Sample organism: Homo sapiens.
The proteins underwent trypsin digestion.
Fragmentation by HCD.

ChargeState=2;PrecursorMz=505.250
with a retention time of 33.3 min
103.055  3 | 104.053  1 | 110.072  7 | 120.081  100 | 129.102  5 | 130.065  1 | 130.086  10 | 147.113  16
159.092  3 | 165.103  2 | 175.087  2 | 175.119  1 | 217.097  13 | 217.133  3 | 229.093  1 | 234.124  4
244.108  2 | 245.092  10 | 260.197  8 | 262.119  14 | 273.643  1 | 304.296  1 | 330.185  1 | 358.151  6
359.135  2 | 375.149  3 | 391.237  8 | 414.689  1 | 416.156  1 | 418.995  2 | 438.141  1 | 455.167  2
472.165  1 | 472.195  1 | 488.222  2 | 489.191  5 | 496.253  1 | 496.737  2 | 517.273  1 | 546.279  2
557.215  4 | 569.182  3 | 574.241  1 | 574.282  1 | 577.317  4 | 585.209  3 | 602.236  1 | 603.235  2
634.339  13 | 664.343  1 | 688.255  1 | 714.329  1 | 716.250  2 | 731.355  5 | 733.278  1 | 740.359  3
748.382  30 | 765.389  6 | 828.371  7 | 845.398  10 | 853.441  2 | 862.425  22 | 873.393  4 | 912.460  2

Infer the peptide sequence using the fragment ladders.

The precursor, m/z 505.250 with charge state 2+, has neutral mass 1008.485 Da.

From the C-terminus, the y series, with water plus one proton (19.018) as its origin:
y1 147.113: +128.095 = K
y2 260.197: +113.084 = L/I
y3 391.237: +131.040 = M
y4 577.317: +186.080 = W
y5 634.339: +57.022 = G
y6 748.382: +114.043 = N
y7 862.425: +114.043 = N
From the last y ion to the intact peptide (MH+): 147.07 = F

The assignment is FNNGWMIK, and calculation gives its mass as 1008.485 Da. Caveat: nothing in these steps tells L from I.

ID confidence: high
Explained peaks: {"147.113": "y1", "260.197": "y2", "391.237": "y3", "577.317": "y4", "634.339": "y5", "748.382": "y6", "862.425": "y7", "262.119": "b2", "129.102": "y1-H2O", "130.086": "y1-NH3", "731.355": "y6-NH3", "845.398": "y7-NH3", "244.108": "b2-H2O", "245.092": "b2-NH3", "358.151": "b3-H2O", "359.135": "b3-NH3", "416.156": "b4-NH3", "602.236": "b5-NH3", "733.278": "b6-NH3", "234.124": "a2", "496.737": "precursor-NH3^2", "229.093": "int NN", "375.149": "int GWM", "472.195": "int NNGW", "489.191": "int NGWM", "104.053": "Imm-M", "120.081": "Imm-F", "159.092": "Imm-W"}